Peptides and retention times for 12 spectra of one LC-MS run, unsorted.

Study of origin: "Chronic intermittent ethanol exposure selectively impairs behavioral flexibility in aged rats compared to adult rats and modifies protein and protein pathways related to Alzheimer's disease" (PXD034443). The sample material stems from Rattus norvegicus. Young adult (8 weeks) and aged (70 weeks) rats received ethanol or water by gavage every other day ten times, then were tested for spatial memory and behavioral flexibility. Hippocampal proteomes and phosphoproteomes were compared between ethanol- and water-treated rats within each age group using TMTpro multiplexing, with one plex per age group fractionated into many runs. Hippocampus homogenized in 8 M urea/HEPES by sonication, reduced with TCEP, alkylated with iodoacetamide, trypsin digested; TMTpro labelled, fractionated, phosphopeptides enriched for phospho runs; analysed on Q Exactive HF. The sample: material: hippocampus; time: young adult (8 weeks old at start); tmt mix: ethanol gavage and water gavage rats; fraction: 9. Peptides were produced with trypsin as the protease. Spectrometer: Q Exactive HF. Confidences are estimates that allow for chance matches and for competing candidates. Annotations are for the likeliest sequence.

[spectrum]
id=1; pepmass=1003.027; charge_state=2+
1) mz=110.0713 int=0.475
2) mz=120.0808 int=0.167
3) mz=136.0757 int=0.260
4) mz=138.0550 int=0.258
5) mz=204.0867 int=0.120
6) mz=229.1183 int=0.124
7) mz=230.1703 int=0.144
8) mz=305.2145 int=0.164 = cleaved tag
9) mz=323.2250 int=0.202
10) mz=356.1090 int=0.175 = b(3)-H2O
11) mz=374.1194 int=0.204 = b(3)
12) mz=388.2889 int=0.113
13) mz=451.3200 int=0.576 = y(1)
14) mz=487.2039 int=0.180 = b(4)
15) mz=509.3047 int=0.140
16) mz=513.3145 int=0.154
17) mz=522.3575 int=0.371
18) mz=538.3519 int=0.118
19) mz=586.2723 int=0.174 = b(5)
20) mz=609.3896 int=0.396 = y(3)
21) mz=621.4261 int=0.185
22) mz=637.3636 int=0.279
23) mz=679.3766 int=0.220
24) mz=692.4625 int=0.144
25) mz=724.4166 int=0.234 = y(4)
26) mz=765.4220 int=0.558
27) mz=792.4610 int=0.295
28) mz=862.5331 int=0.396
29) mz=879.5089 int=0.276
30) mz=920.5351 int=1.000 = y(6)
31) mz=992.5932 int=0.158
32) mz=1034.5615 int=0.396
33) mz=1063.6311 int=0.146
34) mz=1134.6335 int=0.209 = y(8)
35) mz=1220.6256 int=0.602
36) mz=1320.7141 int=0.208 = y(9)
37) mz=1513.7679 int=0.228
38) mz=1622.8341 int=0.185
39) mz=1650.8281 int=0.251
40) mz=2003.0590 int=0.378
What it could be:
1. EEDLVVWVDPVDGTK[TMTpro] [99%]
Elution time: 97.2 minutes

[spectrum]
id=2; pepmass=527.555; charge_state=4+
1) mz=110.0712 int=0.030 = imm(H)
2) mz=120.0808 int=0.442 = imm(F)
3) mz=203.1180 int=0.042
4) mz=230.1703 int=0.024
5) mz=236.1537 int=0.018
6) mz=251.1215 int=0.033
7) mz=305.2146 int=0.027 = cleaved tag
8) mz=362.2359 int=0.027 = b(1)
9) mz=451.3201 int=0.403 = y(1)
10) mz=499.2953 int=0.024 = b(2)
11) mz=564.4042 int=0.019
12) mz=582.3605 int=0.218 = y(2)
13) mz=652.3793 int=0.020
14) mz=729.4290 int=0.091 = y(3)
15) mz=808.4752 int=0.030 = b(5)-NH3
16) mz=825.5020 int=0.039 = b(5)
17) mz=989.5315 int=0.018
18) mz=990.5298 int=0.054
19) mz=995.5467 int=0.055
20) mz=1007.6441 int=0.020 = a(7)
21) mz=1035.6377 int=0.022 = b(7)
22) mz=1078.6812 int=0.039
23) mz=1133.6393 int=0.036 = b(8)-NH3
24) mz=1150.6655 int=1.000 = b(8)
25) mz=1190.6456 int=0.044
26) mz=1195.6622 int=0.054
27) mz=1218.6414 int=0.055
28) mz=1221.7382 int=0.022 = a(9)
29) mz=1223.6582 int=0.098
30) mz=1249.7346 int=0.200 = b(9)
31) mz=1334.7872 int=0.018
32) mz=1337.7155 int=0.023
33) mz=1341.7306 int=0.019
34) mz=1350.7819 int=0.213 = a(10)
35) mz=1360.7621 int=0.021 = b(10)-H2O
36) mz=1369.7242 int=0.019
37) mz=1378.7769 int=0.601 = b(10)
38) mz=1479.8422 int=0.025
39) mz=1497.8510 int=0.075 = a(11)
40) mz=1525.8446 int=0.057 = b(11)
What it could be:
1. [TMTpro]-GHGLRPLDVEFMK[TMTpro] [99%]
Elution time: 68.3 minutes

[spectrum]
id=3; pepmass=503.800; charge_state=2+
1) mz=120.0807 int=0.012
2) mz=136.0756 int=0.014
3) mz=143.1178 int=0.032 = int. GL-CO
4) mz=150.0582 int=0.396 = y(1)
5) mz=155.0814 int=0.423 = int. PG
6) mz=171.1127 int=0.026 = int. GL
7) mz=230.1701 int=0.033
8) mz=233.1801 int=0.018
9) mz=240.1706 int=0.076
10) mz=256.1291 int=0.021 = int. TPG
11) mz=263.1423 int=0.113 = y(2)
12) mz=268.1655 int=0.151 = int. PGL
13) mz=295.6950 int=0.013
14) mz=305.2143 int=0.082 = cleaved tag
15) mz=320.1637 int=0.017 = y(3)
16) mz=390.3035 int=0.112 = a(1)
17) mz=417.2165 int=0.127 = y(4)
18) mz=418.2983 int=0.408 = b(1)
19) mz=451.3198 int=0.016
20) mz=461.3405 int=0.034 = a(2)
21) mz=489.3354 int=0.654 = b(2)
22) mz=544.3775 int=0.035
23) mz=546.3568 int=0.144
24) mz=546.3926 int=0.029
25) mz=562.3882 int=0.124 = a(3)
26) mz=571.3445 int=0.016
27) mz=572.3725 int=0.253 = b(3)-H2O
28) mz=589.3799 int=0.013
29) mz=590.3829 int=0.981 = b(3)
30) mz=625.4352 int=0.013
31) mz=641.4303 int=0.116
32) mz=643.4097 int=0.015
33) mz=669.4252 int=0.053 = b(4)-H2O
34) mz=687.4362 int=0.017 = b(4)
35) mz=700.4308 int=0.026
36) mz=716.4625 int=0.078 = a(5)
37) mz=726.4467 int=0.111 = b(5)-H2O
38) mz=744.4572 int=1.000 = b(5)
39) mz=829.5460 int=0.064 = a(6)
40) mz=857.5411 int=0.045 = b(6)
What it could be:
1. [TMTpro]-LATPGLM [99%]
Elution time: 92.6 minutes

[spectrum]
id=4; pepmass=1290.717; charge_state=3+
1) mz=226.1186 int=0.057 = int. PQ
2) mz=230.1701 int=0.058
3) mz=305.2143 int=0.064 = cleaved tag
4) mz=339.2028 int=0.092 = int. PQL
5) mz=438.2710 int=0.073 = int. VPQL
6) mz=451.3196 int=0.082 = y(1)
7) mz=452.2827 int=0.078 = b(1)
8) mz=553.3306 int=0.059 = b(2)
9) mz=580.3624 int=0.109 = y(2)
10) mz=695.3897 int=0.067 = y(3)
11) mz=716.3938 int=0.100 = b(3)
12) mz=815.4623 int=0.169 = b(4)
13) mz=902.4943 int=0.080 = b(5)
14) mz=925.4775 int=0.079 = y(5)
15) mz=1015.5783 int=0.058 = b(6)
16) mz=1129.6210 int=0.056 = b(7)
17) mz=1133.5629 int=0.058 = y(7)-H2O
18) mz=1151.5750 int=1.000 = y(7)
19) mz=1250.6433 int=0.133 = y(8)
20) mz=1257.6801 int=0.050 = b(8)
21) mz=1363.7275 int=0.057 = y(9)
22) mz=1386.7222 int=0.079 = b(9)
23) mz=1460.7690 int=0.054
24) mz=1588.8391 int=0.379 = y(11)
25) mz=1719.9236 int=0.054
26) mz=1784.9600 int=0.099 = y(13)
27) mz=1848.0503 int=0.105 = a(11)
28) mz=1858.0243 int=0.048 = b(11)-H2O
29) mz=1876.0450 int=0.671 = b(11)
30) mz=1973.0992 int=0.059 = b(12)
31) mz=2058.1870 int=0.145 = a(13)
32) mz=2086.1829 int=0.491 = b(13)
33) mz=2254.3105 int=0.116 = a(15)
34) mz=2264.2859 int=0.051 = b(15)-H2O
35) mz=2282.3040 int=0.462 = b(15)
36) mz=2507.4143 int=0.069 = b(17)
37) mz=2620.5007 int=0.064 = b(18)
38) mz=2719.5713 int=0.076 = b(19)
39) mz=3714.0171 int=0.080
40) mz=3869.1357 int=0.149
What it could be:
1. [TMTpro]-FTYVSLNQEGK[TMTpro]PLPVPQLVPETEDEK[TMTpro] [99%]
Elution time: 97.7 minutes

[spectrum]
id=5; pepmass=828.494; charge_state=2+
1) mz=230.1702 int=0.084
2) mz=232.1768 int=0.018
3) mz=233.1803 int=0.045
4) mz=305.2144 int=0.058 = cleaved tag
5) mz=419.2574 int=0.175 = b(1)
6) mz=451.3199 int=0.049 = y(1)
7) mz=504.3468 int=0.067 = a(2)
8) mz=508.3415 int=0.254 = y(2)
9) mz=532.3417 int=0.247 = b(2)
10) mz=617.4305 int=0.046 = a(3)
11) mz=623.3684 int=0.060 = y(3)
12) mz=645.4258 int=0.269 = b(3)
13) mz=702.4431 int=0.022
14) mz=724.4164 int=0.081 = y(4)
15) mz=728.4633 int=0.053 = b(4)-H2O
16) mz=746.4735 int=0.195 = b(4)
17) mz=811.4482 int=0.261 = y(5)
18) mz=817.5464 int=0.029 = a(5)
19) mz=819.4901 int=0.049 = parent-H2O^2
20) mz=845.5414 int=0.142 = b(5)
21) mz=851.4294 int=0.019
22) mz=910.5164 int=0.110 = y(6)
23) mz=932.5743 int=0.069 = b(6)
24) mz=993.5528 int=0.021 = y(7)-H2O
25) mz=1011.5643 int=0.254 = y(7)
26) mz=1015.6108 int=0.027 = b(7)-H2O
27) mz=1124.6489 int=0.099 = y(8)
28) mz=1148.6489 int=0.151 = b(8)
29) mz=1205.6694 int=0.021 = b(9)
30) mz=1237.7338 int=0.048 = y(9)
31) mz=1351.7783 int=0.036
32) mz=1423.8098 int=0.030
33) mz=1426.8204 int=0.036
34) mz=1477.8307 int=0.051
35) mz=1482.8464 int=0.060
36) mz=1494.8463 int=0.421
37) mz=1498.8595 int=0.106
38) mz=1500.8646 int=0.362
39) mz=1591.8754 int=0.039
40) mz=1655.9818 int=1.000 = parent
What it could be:
1. [TMTpro]-NLITVSTDGK[TMTpro] [99%]
Elution time: 71.1 minutes

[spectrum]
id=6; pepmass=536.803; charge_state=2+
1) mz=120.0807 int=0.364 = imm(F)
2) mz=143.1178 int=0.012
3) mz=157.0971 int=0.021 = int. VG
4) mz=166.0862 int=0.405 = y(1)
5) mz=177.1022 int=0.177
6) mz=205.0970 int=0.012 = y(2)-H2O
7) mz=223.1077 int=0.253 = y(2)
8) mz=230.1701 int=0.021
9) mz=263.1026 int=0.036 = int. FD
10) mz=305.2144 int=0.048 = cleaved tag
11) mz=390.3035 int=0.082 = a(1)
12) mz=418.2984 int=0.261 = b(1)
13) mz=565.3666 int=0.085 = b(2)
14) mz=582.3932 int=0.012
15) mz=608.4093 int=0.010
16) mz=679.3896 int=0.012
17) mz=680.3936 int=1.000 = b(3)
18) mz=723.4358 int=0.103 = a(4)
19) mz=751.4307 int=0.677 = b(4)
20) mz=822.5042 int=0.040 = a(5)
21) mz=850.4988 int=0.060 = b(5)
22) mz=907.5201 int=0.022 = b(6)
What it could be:
1. [TMTpro]-IFDAVGF [99%]
Elution time: 107.1 minutes

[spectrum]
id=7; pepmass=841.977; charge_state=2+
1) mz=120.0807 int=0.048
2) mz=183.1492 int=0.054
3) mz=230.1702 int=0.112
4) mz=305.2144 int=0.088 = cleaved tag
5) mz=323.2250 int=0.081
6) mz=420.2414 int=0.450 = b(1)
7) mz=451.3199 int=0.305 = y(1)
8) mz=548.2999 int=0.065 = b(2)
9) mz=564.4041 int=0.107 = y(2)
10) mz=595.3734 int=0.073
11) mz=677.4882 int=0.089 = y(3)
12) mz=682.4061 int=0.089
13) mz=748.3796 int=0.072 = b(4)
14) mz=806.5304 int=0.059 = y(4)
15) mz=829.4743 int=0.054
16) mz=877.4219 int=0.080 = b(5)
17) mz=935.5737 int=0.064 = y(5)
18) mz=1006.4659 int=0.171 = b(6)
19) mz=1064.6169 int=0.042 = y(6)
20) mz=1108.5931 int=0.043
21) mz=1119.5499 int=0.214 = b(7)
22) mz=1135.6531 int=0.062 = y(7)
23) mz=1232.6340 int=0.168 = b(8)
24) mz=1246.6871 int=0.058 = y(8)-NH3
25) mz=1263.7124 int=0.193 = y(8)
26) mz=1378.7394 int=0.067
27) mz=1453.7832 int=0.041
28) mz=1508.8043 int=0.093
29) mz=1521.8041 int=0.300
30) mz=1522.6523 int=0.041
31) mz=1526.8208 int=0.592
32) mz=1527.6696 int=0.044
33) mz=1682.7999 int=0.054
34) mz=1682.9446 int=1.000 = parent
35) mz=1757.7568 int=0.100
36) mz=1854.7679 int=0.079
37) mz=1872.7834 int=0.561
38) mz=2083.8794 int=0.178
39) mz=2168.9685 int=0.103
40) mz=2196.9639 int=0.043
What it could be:
1. [TMTpro]-N[Deamidated]QAEEELIK[TMTpro] [99%]
Elution time: 66.8 minutes

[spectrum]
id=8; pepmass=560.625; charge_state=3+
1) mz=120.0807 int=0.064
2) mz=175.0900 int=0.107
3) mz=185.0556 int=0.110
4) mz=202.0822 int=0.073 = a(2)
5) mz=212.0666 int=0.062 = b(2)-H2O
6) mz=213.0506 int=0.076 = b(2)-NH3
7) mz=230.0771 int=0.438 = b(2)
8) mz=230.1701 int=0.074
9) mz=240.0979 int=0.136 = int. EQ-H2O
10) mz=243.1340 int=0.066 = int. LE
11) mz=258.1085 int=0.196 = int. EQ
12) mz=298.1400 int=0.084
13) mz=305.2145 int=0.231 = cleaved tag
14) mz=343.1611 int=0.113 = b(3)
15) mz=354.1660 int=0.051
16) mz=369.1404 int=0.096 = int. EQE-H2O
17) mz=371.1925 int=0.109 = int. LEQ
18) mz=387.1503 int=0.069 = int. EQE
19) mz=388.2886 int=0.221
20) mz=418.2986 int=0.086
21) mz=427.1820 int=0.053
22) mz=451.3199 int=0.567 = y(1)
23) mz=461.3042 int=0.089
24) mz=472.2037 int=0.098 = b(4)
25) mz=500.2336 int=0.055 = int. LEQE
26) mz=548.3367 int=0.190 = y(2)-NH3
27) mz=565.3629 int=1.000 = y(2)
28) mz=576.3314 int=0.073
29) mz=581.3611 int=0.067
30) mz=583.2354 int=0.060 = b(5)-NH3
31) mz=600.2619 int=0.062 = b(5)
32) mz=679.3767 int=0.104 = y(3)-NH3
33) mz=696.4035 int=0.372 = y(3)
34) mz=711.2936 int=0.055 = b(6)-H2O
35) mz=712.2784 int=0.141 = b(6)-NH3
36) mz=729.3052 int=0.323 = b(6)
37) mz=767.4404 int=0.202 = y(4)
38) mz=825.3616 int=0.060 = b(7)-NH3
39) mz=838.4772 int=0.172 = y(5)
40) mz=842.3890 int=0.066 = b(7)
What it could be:
1. DNLEQEIAAMNK[TMTpro] [99%]
Elution time: 82.2 minutes

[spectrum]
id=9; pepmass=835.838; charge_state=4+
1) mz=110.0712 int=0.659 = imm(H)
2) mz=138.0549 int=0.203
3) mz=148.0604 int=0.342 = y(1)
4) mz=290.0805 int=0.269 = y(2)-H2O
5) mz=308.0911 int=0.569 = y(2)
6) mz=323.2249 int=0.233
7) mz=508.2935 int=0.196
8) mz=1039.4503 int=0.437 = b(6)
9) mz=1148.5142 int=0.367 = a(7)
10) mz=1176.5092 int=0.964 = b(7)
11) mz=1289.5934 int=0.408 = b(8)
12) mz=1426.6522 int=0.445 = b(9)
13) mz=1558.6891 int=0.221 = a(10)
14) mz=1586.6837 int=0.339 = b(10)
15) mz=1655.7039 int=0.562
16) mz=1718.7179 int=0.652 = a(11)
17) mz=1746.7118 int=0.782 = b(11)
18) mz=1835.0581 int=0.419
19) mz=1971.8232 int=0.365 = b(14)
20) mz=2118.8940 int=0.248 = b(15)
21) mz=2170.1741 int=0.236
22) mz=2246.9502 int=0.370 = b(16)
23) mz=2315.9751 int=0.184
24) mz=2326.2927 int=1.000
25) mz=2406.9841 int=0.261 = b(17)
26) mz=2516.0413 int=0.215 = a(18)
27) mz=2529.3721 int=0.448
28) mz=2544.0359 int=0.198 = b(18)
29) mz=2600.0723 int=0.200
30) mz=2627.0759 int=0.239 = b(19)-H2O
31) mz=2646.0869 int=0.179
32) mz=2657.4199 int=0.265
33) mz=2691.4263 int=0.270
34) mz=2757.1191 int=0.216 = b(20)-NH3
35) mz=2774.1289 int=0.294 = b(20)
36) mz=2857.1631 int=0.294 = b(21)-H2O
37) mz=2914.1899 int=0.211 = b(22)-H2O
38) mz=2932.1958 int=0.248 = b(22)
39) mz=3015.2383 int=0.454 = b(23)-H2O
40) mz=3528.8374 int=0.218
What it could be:
1. [TMTpro]-AVC[Carbamidomethyl]C[Carbamidomethyl]EDHIHC[Carbamidomethyl]C[Carbamidomethyl]PAGFQC[Carbamidomethyl]HTETGTC[Carbamidomethyl]E [99%]
Elution time: 41.6 minutes

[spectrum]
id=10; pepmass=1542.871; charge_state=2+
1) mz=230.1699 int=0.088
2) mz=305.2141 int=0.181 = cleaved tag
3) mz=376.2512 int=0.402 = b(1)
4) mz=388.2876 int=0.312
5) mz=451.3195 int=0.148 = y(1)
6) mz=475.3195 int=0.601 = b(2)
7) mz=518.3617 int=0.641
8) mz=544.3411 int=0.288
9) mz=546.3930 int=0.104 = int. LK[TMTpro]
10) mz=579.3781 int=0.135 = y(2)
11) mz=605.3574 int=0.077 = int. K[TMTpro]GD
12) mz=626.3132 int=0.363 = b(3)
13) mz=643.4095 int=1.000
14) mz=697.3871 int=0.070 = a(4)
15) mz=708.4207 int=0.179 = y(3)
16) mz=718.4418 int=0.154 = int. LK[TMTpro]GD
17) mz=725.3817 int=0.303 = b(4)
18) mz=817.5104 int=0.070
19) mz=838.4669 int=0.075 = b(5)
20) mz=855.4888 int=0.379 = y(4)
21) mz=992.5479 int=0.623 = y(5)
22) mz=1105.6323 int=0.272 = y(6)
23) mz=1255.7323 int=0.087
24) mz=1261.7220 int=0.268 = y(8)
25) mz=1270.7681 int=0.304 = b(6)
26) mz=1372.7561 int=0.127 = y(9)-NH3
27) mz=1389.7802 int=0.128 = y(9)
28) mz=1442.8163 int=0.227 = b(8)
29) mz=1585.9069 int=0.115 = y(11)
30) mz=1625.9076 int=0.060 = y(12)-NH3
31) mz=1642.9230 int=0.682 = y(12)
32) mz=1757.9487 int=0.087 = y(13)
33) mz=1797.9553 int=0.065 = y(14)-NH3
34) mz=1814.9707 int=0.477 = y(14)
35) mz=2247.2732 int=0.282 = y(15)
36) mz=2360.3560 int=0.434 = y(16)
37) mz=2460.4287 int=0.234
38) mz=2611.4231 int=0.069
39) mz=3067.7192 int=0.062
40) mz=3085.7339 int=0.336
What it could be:
1. [TMTpro]-AVC[Trioxidation]VLK[TMTpro]GDGPVQGVIHFEQK[TMTpro] [90%]
Elution time: 92.6 minutes

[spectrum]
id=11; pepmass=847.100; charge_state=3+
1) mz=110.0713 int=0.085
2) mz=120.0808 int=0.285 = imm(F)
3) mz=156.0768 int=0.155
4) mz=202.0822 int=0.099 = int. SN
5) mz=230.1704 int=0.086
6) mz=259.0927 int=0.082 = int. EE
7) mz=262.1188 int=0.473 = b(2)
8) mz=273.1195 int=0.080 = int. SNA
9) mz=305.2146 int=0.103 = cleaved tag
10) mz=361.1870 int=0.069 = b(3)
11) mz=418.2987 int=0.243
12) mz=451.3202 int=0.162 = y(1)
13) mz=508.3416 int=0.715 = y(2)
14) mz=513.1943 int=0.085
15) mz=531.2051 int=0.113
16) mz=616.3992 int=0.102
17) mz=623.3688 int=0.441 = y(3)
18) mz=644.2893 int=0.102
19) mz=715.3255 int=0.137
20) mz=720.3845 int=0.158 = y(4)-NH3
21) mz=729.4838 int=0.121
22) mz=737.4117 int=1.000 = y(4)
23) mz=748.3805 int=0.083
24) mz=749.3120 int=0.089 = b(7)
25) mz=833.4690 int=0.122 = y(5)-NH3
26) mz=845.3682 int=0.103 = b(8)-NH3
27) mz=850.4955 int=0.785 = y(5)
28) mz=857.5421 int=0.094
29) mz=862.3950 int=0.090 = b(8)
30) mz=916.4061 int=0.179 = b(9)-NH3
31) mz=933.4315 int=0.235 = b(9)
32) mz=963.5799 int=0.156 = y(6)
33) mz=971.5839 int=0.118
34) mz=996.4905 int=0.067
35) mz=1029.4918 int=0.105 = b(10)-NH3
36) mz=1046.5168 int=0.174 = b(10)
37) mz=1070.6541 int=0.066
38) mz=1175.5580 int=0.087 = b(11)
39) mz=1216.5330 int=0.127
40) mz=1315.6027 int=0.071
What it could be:
1. FNVGTDDIAIEESNAIINDGK[TMTpro] [99%]
Elution time: 92.9 minutes

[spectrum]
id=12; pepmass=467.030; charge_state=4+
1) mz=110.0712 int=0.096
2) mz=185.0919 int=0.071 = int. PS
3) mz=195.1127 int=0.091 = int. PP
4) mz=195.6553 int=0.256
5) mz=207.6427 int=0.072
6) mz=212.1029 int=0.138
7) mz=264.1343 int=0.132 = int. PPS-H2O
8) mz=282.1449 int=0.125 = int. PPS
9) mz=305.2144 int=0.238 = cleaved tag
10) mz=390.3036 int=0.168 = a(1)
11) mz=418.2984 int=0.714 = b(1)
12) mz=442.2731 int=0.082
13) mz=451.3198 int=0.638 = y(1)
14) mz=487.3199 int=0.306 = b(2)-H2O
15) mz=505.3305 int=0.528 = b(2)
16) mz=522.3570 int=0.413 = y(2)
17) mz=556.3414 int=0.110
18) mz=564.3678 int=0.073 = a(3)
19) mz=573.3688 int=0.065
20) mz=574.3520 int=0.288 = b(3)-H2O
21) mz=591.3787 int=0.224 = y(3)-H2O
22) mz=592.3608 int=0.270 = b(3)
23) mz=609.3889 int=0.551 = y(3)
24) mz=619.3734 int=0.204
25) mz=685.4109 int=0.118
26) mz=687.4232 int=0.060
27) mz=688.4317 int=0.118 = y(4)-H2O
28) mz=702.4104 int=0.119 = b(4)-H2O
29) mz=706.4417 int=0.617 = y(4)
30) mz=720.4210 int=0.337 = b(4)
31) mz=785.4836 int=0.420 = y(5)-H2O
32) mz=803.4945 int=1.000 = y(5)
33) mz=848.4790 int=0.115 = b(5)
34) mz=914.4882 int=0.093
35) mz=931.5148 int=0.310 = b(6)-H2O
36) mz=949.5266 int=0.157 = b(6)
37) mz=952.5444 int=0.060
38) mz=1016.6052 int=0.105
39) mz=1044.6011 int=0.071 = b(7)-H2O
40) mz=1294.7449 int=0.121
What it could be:
1. [TMTpro]-ISSQQTIPPSAK[TMTpro] [99%]
Elution time: 58.6 minutes